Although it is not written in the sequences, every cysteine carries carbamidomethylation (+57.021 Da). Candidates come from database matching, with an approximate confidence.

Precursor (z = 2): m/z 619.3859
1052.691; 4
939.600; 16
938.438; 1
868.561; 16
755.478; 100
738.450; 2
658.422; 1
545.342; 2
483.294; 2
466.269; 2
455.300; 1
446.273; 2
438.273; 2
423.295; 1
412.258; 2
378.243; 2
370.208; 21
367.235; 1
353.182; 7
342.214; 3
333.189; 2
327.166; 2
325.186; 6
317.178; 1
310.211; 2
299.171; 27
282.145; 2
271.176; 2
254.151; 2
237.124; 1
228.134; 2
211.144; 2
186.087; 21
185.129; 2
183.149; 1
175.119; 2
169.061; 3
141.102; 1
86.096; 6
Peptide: ANLAIPLVIGTR
Chance of being right: 99%
Mods: none; Monoisotopic mass: 1236.7554 Da; Precursor mass error: +1.5 ppm; Matched intensity: 93%; Taxon: Sordaria macrospora; Order not shown by the fragments: A1-N2, G10-T11
Matched peaks: 86.096 (immonium L/I), 169.061 (b(2)-NH3), 175.119 (y(1)), 183.149 (internal IP-CO), 185.129 (internal LA), 186.087 (b(2)), 211.144 (internal IP), 228.134 (internal NL), 271.176 (a(3)), 282.145 (b(3)-NH3), 299.171 (b(3)), 310.211 (internal PLV), 333.189 (y(3)), 342.214 (a(4)), 353.182 (b(4)-NH3), 370.208 (b(4)), 378.243 (y(7)++), 412.258 (internal NLAI), 423.295 (internal IPLV), 446.273 (y(4)), 455.300 (a(5)), 466.269 (b(5)-NH3), 483.294 (b(5)), 545.342 (y(5)), 658.422 (y(6)), 738.450 (y(7)-NH3), 755.478 (y(7)), 868.561 (y(8)), 939.600 (y(9)), 1052.691 (y(10))

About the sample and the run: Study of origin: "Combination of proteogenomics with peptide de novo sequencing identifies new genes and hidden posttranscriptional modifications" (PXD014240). The material is from Sordaria macrospora. Proteins were subjected to digestion with trypsin.